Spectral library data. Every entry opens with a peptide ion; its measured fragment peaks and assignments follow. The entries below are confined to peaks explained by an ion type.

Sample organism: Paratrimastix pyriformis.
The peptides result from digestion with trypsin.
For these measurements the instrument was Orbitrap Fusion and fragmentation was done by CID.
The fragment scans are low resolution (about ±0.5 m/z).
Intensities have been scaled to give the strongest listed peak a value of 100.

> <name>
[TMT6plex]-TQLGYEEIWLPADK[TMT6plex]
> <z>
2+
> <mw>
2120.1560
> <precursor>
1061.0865
M/Z & rel. int. & annotation \\
331.4 & 8.0 & b1 \\
376.3 & 48.9 & y1 \\
377.4 & 12.8 & y1 13C \\
459.3 & 11.7 & b2 \\
491.3 & 8.7 & y2 \\
572.3 & 22.7 & b3 \\
629.3 & 10.7 & b4 \\
659.3 & 100.0 & y4 \\
660.5 & 52.7 & y4 13C \\
772.6 & 44.9 & y5 \\
773.6 & 16.7 & y5 13C \\
792.5 & 9.2 & b5 \\
921.5 & 25.2 & b6 \\
922.6 & 11.8 & b6 13C \\
958.5 & 33.5 & y6 \\
1050.6 & 30.3 & b7 \\
1051.5 & 17.8 & b7 13C \\
1163.7 & 42.3 & b8 \\
1164.7 & 36.7 & b8 13C \\
1200.7 & 11.4 & y8 \\
1349.8 & 36.9 & b9 \\
1463.0 & 38.6 & b10 \\
1746.0 & 15.6 & b13 \\
Conf.: 99%

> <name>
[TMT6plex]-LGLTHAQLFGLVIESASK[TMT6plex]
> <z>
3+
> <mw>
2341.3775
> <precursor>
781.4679
M/Z & rel. int. & annotation \\
376.3 & 21.2 & y1 \\
463.3 & 53.7 & y2 \\
464.2 & 3.7 & y2 13C \\
475.8 & 8.5 & b7^2 \\
532.3 & 11.5 & b8^2 \\
534.4 & 24.4 & y3 \\
605.9 & 15.7 & b9^2 \\
621.4 & 28.1 & y4 \\
634.3 & 19.6 & b10^2 \\
690.9 & 61.7 & b11^2 \\
732.4 & 3.7 & y5-H2O \\
740.6 & 100.0 & b12^2 \\
750.4 & 36.0 & y5 \\
796.9 & 22.4 & b13^2 or y13^2 \\
861.6 & 58.4 & b14^2 \\
863.5 & 39.8 & y6 \\
896.0 & 18.6 & b15-H2O^2 \\
905.2 & 38.7 & b15^2 \\
931.5 & 62.9 & b16-H2O^2 \\
940.6 & 23.3 & b16^2 \\
962.7 & 13.2 & y7 \\
975.0 & 7.4 & b17-H2O^2 \\
984.2 & 53.1 & b17^2 \\
1132.8 & 8.1 & y9 \\
Conf.: 99%

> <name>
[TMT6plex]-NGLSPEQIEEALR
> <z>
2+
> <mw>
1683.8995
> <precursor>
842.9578
M/Z & rel. int. & annotation \\
344.3 & 15.2 & b1 \\
359.1 & 11.6 & y3 \\
401.3 & 24.0 & b2 \\
486.3 & 20.0 & a3 \\
488.3 & 20.9 & y4 \\
514.2 & 27.4 & b3 \\
601.3 & 46.8 & b4 \\
730.5 & 8.3 & y6 \\
827.6 & 30.8 & b6 \\
834.2 & 100.0 & p-H2O^2 \\
858.5 & 11.4 & y7 \\
955.5 & 17.2 & b7 \\
1068.6 & 19.2 & b8 \\
1084.7 & 56.8 & y9 \\
1085.9 & 6.9 & y9 13C \\
1171.7 & 48.4 & y10 \\
1197.8 & 24.1 & b9 \\
1284.7 & 6.9 & y11 \\
1326.8 & 14.0 & b10 \\
1341.8 & 22.7 & y12 \\
1397.8 & 9.0 & b11 \\
1511.0 & 13.8 & b12 \\
Conf.: 99%

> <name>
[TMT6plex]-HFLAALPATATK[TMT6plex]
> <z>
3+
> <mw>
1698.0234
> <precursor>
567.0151
M/Z & rel. int. & annotation \\
349.8 & 9.6 & b4^2 \\
376.4 & 30.4 & y1 \\
377.3 & 3.3 & y1 13C \\
385.4 & 68.5 & b5^2 \\
409.3 & 86.4 & y6^2 \\
441.9 & 88.3 & b6^2 \\
456.8 & 3.5 & y7-H2O^2 \\
465.9 & 4.7 & y7^2 \\
477.3 & 76.8 & y2 \\
478.4 & 6.3 & y2 13C \\
490.5 & 10.0 & b7^2 \\
525.9 & 36.5 & b8^2 \\
530.4 & 7.5 & y3-H2O \\
548.5 & 26.7 & y3 \\
576.4 & 17.3 & b9^2 \\
602.9 & 100.0 & b10-H2O^2 \\
612.0 & 51.1 & b10^2 \\
631.3 & 5.7 & y4-H2O \\
649.4 & 17.6 & y4 \\
653.5 & 8.4 & b11-H2O^2 \\
662.5 & 61.1 & b11^2 \\
698.4 & 3.0 & b4 \\
720.4 & 4.5 & y5 \\
769.5 & 20.9 & b5 \\
770.6 & 2.5 & b5 13C \\
817.5 & 44.2 & y6 \\
818.7 & 5.6 & y6 13C \\
Conf.: 99%

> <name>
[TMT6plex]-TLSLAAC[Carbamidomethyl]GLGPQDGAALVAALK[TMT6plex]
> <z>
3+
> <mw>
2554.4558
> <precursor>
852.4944
M/Z & rel. int. & annotation \\
376.3 & 58.2 & y1 \\
377.3 & 11.6 & y1 13C \\
489.4 & 42.3 & y2 \\
490.4 & 10.6 & y2 13C \\
560.3 & 39.4 & y3 \\
561.3 & 7.5 & y3 13C \\
613.4 & 8.2 & y4-H2O \\
631.3 & 34.6 & y4 \\
632.4 & 12.0 & y4 13C \\
692.1 & 9.6 & y12^2 \\
730.5 & 21.5 & y5 \\
786.4 & 12.0 & b6 \\
821.6 & 19.1 & b15^2 \\
857.1 & 4.5 & b16^2 \\
904.6 & 5.3 & b17-H2O^2 \\
913.7 & 38.4 & b17^2 \\
946.6 & 6.0 & b7 \\
963.4 & 100.0 & b18^2 \\
999.0 & 57.1 & b19^2 \\
1091.0 & 76.1 & b21^2 \\
1116.7 & 20.8 & b9 \\
1117.7 & 13.0 & b9 13C \\
1173.6 & 5.5 & b10 \\
Conf.: 99%

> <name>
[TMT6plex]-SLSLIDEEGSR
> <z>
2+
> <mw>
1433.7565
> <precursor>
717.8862
M/Z & rel. int. & annotation \\
317.3 & 14.0 & b1 \\
319.2 & 24.2 & y3 \\
430.3 & 16.9 & b2 \\
448.3 & 30.0 & y4 \\
449.3 & 11.8 & y4 13C \\
517.3 & 21.4 & b3 \\
559.2 & 14.7 & y5-H2O \\
577.2 & 100.0 & y5 \\
630.4 & 21.0 & b4 \\
692.2 & 12.8 & y6 \\
709.3 & 64.8 & p-H2O^2 \\
743.5 & 15.9 & b5 \\
858.6 & 73.0 & b6 \\
987.6 & 16.2 & b7 \\
1116.7 & 11.8 & b8 \\
Conf.: 99%